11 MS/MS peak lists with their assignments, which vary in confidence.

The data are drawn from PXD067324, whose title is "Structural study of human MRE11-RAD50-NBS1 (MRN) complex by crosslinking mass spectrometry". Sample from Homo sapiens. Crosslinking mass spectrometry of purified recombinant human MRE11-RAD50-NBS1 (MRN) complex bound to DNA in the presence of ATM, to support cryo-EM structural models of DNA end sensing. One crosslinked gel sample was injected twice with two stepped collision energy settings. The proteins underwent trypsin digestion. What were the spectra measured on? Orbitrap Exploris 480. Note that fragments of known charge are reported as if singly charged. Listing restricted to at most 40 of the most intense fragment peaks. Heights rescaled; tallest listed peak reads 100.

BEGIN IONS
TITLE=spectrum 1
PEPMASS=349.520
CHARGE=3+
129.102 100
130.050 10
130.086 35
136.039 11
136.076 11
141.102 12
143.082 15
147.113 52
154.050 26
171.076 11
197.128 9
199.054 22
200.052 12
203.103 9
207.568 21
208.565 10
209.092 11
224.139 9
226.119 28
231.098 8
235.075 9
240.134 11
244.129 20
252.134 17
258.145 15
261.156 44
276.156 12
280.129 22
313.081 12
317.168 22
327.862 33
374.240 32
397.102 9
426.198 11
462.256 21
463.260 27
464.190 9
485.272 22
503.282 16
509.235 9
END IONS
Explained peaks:
  129.10 y1-H2O
  130.09 y1-NH3
  147.11 y1
  240.13 b2-NH3
  244.13 y2-NH3
  261.16 y2
  374.24 y3
  426.20 b3-NH3
  485.27 y4-H2O
  503.28 y4
Shortlist:
1. QKE[Carbamidomethyl]TELNK - 0.40
2. QK[Carbamidomethyl]ETELNK - 0.30
3. [Carbamidomethyl]-QKETELNK - 0.05
The site of the modification is ambiguous.

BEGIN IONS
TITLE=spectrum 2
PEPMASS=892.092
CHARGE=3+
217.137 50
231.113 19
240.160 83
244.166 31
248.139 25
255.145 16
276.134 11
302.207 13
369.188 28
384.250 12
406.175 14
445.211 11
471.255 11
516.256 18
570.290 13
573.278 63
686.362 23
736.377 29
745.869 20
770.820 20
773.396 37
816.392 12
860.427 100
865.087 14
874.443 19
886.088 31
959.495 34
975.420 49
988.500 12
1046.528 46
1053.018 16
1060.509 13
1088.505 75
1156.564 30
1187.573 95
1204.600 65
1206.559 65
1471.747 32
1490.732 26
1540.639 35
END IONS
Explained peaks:
  244.17 y2
  248.14 a2
  276.13 b2
  406.18 b3-NH3
  570.29 y5
  816.39 y14-NH3^2+
  874.44 y15^2+
  886.09 precursor-H2O^3+
  988.50 y17^2+
  1053.02 y18^2+
  1156.56 y10
Shortlist:
1. QFFM[Oxidation]EDIVLANH[Carbamidomethyl]PDIFNPDNPK - 0.35

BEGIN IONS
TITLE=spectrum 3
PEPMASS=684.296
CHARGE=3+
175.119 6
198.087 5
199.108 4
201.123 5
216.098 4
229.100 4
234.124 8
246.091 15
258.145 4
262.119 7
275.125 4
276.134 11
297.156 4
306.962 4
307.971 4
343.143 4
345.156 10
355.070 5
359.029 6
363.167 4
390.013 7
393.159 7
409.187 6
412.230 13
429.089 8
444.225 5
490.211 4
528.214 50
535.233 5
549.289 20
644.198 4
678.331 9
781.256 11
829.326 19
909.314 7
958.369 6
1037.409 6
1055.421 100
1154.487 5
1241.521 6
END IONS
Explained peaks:
  198.09 QS-H2O internal
  216.10 QS internal
  234.12 NF-CO internal
  246.09 MN internal
  258.15 y2-NH3
  262.12 NF internal
  275.13 HH internal
  276.13 FQ internal
  345.16 FQS-H2O internal
  363.17 FQS internal
  393.16 MNF internal
  409.19 NFF internal
  412.23 y3
  528.21 y8^2+
  535.23 b5
  549.29 y4
  644.20 PEC[Trioxidation]EH internal
  678.33 y5
  781.26 PEC[Trioxidation]EHH internal
  829.33 y6
  958.37 y7
  1037.41 y8-H2O
  1055.42 y8
  1154.49 y9
  1241.52 y10
Shortlist:
1. AAMNFFQSVPEC[Trioxidation]EHHQK - 0.90
Modified residues: trioxidation on C12; Formula: C87H127N25O29S2; Monoisotopic mass: 2049.8673 Da

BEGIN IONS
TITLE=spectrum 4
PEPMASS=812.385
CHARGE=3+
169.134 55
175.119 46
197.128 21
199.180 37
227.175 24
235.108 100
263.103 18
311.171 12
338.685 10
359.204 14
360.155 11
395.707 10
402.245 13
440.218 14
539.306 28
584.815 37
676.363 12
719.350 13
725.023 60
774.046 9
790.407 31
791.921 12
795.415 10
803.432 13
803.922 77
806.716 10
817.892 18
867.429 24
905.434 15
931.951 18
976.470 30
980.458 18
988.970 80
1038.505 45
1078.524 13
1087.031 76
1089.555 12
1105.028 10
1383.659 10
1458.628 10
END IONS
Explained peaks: none
Shortlist: no reliable match

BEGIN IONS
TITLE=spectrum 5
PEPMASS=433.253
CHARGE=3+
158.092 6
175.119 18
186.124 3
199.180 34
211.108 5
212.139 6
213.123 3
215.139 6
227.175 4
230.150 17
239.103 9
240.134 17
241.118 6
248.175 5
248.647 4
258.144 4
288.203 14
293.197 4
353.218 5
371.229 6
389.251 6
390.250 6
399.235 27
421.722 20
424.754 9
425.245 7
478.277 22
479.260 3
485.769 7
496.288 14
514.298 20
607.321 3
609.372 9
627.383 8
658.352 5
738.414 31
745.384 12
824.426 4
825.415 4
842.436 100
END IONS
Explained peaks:
  158.09 y1-NH3
  175.12 y1
  186.12 y3-H2O^2+
  199.18 a2
  212.14 TK-H2O internal
  215.14 IT internal
  227.18 b2
  230.15 TK internal
  288.20 y2
  389.25 y3
  421.72 y8^2+
  485.77 y9^2+
  658.35 y6
  745.38 y7
  824.43 y8-H2O
  825.42 y8-NH3
  842.44 y8
Shortlist:
1. LITKPSE[Dehydrated]GTTLR - 0.40
2. LITKPSEGT[Dehydrated]TLR - 0.35
3. LITKPS[Dehydrated]EGTTLR - 0.10
The site of the modification is ambiguous.

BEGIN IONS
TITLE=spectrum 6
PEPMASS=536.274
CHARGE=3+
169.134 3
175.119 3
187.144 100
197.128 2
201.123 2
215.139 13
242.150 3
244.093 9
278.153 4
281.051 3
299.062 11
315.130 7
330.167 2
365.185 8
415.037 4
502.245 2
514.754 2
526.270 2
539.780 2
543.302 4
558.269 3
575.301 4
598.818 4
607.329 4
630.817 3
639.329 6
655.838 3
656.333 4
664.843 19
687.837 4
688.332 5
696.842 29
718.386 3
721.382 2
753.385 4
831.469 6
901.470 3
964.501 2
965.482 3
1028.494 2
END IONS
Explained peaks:
  187.14 a2
  197.13 b2-H2O
  215.14 b2
  244.09 DQ internal
  278.15 y2
  315.13 DQA internal
  330.17 b3
  365.19 y3
  502.25 y4
  539.78 y8^2+
  575.30 y9^2+
  630.82 y10-NH3^2+
  639.33 y10^2+
  656.33 b11-H2O^2+
  687.84 y11-H2O^2+
  688.33 y11-NH3^2+
  696.84 y11^2+
  753.39 y12^2+
Shortlist:
1. TLDQAIM[Carbamidomethyl]KFHSMK - 0.35
2. TLDQAIMK[Carbamidomethyl]FHSMK - 0.35
The site of the modification is ambiguous.

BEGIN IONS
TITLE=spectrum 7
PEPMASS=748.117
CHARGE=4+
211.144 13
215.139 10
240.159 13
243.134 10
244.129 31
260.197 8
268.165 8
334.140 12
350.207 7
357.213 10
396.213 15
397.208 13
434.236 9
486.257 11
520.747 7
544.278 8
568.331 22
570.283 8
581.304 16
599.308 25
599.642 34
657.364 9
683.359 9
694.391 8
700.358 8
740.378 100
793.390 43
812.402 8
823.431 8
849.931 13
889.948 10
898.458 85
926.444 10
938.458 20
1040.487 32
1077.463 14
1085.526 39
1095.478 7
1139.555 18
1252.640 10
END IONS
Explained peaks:
  211.14 PI internal
  215.14 LE-CO internal
  243.13 LE internal
  244.13 b3
  268.17 PIG internal
  334.14 GEF internal
  357.21 b4
  397.21 PIGE internal
  486.26 b5
  520.75 y9^2+
  544.28 PIGEF internal
  568.33 y5
  570.28 y10^2+
  599.31 y16^3+
  599.64 y16^3+ isotope
  657.36 PIGEFL internal
  683.36 y6
  700.36 y12^2+
  793.39 y14^2+
  812.40 y7
  849.93 y15^2+
  889.95 y16-NH3^2+
  898.46 y16^2+
  926.44 y8
  1040.49 y9
  1077.46 b10-H2O
  1095.48 b10
  1139.56 y10
  1252.64 y11
Shortlist:
1. SGVLEW[Trp->Kynurenin]C[Carbamidomethyl]TGTVPIGEFLVNNEDGAHKR - 0.85
Modified residues: oxidation to kynurenine on W6 and carbamidomethylation on C7; Formula: C129H201N37O43S; Monoisotopic mass: 2988.4400 Da

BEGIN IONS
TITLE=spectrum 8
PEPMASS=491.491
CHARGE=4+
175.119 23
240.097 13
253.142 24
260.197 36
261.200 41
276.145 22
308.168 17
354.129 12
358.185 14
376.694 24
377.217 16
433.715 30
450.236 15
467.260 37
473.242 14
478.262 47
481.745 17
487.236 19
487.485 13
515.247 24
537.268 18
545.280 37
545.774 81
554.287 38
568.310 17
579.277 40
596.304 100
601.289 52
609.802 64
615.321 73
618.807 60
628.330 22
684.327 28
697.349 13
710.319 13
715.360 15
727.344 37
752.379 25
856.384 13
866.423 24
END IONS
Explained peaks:
  175.12 y1
  308.17 y5^2+
  376.69 y6^2+
  377.22 y3
  433.72 y7^2+
  450.24 b4-NH3
  467.26 b4
  478.26 y4
  481.75 y8-NH3^2+
  487.24 precursor-NH3^4+
  487.49 precursor-NH3^4+ isotope
  545.28 y9-H2O^2+
  545.77 y9-NH3^2+
  554.29 y9^2+
  568.31 a5
  579.28 b5-NH3
  596.30 b5
  609.80 y10-H2O^2+
  615.32 y5
  618.81 y10^2+
  684.33 y11^2+
  710.32 b6-NH3
  727.34 b6
  752.38 y6
  856.38 b7
  866.42 y7
Shortlist:
1. KLD[Dehydrated]QEMEQLNHHTTTR - 0.80

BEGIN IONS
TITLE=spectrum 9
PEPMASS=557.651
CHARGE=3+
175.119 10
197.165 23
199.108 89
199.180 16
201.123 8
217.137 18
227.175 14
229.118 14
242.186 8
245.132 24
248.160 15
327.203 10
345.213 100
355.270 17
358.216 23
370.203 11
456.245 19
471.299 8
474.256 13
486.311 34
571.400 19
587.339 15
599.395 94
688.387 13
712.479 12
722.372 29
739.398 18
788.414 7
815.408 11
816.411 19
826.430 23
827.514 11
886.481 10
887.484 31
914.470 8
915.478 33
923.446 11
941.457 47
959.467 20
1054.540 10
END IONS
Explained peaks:
  199.11 PT internal
  199.18 LL-CO internal
  217.14 LM-CO internal
  227.18 LL internal
  229.12 y4-NH3^2+
  242.19 b2
  245.13 LM internal
  248.16 y2
  327.20 y3-H2O
  345.21 y3
  355.27 b3
  358.22 LLM internal
  370.20 y7-H2O^2+
  456.25 y4-H2O
  471.30 LLML internal
  474.26 y4
  486.31 b4
  571.40 a5
  587.34 y5
  599.40 b5
  688.39 y6
  712.48 b6
  739.40 y7-H2O
  826.43 y8-H2O
  827.51 b7
  941.46 y9-H2O
  959.47 y9
  1054.54 y10-H2O
Shortlist:
1. KLLMLIDSS[Dehydrated]TLEPTK - 0.75
2. KLLMLIDS[Dehydrated]STLEPTK - 0.10
The site of the modification is ambiguous.

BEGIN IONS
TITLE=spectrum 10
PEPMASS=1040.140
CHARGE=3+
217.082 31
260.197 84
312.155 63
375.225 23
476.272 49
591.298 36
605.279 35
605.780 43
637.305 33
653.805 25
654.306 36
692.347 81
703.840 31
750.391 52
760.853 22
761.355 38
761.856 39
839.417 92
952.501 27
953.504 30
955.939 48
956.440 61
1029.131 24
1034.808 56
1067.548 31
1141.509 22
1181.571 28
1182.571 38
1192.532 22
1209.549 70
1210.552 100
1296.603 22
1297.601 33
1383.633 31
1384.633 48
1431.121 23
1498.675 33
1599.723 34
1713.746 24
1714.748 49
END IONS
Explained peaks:
  217.08 SE internal
  260.20 y2
  312.16 PVD internal
  375.23 y3
  476.27 y4
  591.30 y5
  605.28 b10^2+
  605.78 b10^2+ isotope
  637.31 b5
  653.81 b11^2+
  654.31 b11^2+ isotope
  692.35 y6
  750.39 b6
  760.85 b13^2+
  761.36 b13^2+ isotope
  761.86 b13^2+ 2nd isotope
  839.42 y7
  952.50 y8
  953.50 y8 isotope
  1141.51 y20^2+
  1181.57 y10
  1182.57 y10 isotope
  1192.53 b10-NH3
  1209.55 b10
  1210.55 b10 isotope
  1296.60 y11
  1297.60 y11 isotope
  1383.63 y12
  1384.63 y12 isotope
  1713.75 y15
Shortlist:
1. NKEQHLSENEPVDTNSDNN[Deamidated]LFTDTDLK - 0.60
2. NKEQHLSENEPVDTNSDN[Deamidated]NLFTDTDLK - 0.35
The site of the modification is ambiguous.

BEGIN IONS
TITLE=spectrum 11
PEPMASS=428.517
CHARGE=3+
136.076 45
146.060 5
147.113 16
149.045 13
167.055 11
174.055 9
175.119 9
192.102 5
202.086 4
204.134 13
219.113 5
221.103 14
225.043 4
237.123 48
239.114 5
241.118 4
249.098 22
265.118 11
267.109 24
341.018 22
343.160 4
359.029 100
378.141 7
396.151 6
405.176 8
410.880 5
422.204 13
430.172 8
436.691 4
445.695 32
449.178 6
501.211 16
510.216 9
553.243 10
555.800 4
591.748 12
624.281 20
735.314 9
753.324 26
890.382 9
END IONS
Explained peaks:
  136.08 imm(Y)
  147.11 y1
  204.13 y2
  237.12 a2
  239.11 EH-CO internal
  249.10 EH-H2O internal
  265.12 b2
  267.11 EH internal
  378.14 EHE-H2O internal
  396.15 EHE internal
  405.18 y3-NH3
  422.20 y3
  430.17 YEH internal
  436.69 y7-H2O^2+
  445.70 y7^2+
  501.21 y8-H2O^2+
  510.22 y8^2+
  553.24 y4
  591.75 y9^2+
  624.28 y5
  735.31 y6-H2O
  753.32 y6
  890.38 y7
Shortlist:
1. TYEHEAMW[Dioxidation]GK - 0.90
Modified residues: dioxidation on W8; Formula: C56H78N14O19S; Monoisotopic mass: 1282.5288 Da